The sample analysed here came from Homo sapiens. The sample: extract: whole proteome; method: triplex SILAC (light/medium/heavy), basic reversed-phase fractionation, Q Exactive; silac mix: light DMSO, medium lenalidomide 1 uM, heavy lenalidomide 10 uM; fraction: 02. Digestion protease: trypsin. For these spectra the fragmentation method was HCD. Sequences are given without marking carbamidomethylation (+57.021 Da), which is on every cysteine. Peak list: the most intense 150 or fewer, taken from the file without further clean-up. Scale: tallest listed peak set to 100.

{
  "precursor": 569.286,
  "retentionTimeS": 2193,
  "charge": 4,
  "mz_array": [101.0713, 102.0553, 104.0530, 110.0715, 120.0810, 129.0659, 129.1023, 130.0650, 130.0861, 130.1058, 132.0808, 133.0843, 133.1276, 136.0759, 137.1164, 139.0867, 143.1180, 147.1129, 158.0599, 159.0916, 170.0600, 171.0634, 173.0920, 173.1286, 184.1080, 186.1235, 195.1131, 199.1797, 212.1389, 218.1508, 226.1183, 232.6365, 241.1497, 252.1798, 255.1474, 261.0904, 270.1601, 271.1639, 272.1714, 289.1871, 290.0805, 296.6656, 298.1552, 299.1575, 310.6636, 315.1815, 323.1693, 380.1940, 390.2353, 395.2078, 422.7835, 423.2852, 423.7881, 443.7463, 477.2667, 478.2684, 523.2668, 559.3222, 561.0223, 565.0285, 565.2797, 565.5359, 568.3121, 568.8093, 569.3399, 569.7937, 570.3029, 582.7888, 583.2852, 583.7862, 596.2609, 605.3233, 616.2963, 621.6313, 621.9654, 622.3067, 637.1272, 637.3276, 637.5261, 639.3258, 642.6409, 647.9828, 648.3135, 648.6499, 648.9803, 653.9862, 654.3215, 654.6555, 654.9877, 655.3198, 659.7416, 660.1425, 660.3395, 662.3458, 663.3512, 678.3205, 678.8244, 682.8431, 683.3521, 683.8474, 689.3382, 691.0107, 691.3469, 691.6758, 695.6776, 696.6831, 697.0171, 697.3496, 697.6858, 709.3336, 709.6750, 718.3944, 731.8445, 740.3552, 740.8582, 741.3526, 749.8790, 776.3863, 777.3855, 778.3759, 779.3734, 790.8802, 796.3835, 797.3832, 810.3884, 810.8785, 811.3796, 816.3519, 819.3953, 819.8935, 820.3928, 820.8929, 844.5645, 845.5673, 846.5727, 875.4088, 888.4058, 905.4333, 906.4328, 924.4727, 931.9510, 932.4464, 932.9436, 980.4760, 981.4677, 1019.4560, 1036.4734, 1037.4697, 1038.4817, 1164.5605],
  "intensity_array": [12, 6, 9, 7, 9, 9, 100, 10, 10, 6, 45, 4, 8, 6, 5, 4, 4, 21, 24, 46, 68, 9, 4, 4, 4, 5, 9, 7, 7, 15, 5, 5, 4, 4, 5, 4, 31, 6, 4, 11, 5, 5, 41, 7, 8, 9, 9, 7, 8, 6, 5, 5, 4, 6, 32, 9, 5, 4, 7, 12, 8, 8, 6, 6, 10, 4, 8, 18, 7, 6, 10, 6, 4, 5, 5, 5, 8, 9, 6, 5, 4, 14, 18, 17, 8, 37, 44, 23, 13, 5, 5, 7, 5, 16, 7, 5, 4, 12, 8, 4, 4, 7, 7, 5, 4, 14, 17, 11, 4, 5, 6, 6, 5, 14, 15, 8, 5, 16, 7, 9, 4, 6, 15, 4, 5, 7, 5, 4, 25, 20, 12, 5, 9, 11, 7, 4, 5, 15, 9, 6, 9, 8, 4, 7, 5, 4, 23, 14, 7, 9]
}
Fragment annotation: y_1-H2O at 129.10 | imm(W) at 159.09 | y_19^3+ 13C at 654.32 | b_2-NH3 at 298.16 | y_19^3+ at 653.99 | y_5 at 477.27 | y_16^2+ at 819.40 | y_10 at 1036.47 | y_19^3+ 13C2 at 654.66 | y_1 at 147.11 | y_16^2+ 13C at 819.89 | y_11^2+ at 582.79 | y_20^3+ 13C at 697.02 | y_8 at 776.39 | y_7 at 662.35 | y_9 at 905.43 | y_2 at 218.15 | b_13-H2O^2+ at 740.86 | y_20^3+ at 696.68 | y_14^2+ at 740.36 | y_10 13C at 1037.47 | y_19^3+ 13C3 at 654.99 | y_16^2+ 13C2 at 820.39 | y_13^2+ at 682.84 | p-NH3^4+ at 565.03 | imm(Q) at 101.07 | y_20^3+ 13C2 at 697.35 | y_3 at 289.19 | y_1-NH3 at 130.09 | b_2 at 315.18 | y_9 13C at 906.43 | y_11 at 1164.56 | int. PPQ at 323.17 | imm(M) at 104.05 | y_18^2+ at 931.95 | int. PP at 195.11 | y_5 13C at 478.27 | y_4 at 390.24 | p-NH3^4+ 13C2 at 565.54 | p-NH3^4+ 13C at 565.28 | y_18^2+ 13C at 932.45 | b_5-NH3^2+ at 310.66 | y_19^2+ at 980.48 | y_7 13C at 663.35 | y_8 13C at 777.39 | y_11^2+ 13C at 583.29 | y_10 13C2 at 1038.48 | int. PPQG at 380.19 | y_16-NH3^2+ at 810.88 | b_2-NH3 13C at 299.16 | y_1-H2O 13C at 130.11 | b_3-NH3 at 395.21 | y_6 at 605.32 | imm(E) at 102.06 | y_15^2+ at 790.88 | y_11^2+ 13C2 at 583.79 | b_4^2+ at 255.15 | y_12^2+ at 639.33 | y_14-NH3^2+ at 731.84 | y_18^3+ 13C at 621.97 | y_18^3+ at 621.63 | y_16-H2O^2+ at 810.39 | y_16^2+ 13C3 at 820.89 | b_13^2+ at 749.88 | y_9-NH3 at 888.41 | int. PQ at 226.12 | y_16-NH3^2+ 13C at 811.38 | y_20^3+ 13C3 at 697.69 | int. TA at 173.09 | y_18^2+ 13C2 at 932.94 | int. ME at 261.09 | y_10-NH3 at 1019.46
Putative IDs:
  WKPPQGTDSIKMENGQSTAAK, probability 99%
Mods: none
Bond coverage: 20 of 20
Precursor neutral mass: 2273.115 Da
Order not shown by the fragments: none